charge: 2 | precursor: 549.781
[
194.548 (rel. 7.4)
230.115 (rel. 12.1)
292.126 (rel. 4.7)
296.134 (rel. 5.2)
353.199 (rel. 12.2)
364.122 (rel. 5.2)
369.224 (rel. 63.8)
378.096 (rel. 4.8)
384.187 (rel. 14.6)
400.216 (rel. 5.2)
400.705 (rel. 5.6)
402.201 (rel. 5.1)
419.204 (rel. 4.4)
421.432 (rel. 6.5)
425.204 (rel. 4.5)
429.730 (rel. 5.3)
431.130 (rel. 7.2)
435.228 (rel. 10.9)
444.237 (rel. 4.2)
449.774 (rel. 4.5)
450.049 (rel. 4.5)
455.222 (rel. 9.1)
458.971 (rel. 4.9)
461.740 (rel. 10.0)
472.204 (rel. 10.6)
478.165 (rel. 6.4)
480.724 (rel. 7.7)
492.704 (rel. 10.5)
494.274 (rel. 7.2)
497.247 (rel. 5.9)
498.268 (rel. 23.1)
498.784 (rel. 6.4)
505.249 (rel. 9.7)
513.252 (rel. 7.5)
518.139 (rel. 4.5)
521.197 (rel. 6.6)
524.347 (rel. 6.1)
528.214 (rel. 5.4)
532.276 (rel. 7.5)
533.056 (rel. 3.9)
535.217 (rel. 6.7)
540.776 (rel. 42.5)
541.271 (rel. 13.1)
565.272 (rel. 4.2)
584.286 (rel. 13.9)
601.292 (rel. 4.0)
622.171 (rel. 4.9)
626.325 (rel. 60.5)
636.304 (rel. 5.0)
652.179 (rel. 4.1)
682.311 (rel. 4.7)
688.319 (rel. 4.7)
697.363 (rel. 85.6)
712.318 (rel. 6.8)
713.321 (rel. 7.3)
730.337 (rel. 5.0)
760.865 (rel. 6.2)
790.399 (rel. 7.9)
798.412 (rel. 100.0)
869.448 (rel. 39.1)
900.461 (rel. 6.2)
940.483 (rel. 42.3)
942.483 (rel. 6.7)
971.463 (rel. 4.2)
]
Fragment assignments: 798.412 -> y7, 697.363 -> y6, 369.224 -> y3, 626.325 -> y5, 540.776 -> precursor-H2O++, 940.483 -> y9, 869.448 -> y8, 498.268 -> y4, 384.187 -> b5-H2O, 541.271 -> precursor-NH3++, 230.115 -> b3, 435.228 -> y8++, 461.740 -> y9-H2O++, 455.222 -> b6-H2O, 712.318 -> b8-H2O, 402.201 -> b5, 730.337 -> b8, 601.292 -> b7
Match: ASAATAQEPPR, 99%
Modified residues: none
Chemical formula: C45H75N15O17
Intensity explained: 65%
Bond coverage: 7 of 10
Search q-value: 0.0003
Observed mass: 1097.547 Da
Order taken from the database: A1-S2, P9-R11

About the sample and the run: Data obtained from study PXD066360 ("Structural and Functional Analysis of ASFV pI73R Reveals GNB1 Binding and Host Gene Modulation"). Sampled organism(s): Sus scrofa domesticus. Conditions of this sample: strain: WSL (wild boar lung cell line); material: cells; genotype: overexpression of ASFV pI73R-GFP. The digest was prepared with trypsin. Source instrument: timsTOF Pro.